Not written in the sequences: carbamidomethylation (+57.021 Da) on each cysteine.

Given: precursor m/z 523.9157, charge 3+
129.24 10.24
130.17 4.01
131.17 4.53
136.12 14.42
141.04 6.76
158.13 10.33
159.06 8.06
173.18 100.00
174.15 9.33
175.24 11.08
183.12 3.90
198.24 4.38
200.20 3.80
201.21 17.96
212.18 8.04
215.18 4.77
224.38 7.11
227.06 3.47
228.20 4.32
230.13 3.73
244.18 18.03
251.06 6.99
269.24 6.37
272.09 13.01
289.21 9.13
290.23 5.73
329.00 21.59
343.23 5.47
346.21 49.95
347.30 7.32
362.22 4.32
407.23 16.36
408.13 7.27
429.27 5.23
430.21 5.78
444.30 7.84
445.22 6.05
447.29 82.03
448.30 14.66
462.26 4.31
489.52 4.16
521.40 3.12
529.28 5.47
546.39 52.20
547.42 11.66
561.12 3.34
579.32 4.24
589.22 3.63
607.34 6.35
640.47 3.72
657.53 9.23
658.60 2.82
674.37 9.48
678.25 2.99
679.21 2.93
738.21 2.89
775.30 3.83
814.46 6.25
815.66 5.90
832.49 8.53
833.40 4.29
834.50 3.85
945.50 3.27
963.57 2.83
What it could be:
1. TVQDYMGTQVTGNR, probability 0.99
Theoretical neutral mass: 1568.7253 Da
Intensity explained: 63%
Cleavages seen: 10 of 13
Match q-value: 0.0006
Protein: GldK (pkn1_2, A0A1G5KD68)
Residues: 449-462
Measured neutral mass: 1568.725 Da
Stretches of unproven order: T1-V2, Q3-D4, G7-T8
Marked peaks:
m/z 136.12: Y immonium
m/z 158.13: y1-NH3
m/z 173.18: a2
m/z 175.24: y1
m/z 183.12: b2-H2O
m/z 201.21: b2
m/z 289.21: y2
m/z 346.21: y3
m/z 429.27: y4-H2O
m/z 430.21: y4-NH3
m/z 444.30: b4
m/z 447.29: y4
m/z 448.30: y4 M+1
m/z 529.28: y5-NH3
m/z 546.39: y5
m/z 547.42: y5 M+1
m/z 607.34: b5
m/z 674.37: y6
m/z 814.46: y8-H2O
m/z 832.49: y8
m/z 833.40: y8 M+1
m/z 945.50: y9-H2O
m/z 963.57: y9

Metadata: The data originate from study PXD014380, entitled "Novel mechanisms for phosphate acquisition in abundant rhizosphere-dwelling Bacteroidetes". Sample organism: Flavobacterium sp. 316. Sample conditions: strain: DSM2064 (UW101); treatment: phosphate deplete; dose: 50 µM KH2PO4; medium: Minimal A medium with glucose. Cleavage enzyme: trypsin. MS/MS acquired on Orbitrap Fusion ETD. Low-resolution MS/MS; allow 0.5 m/z on fragment masses.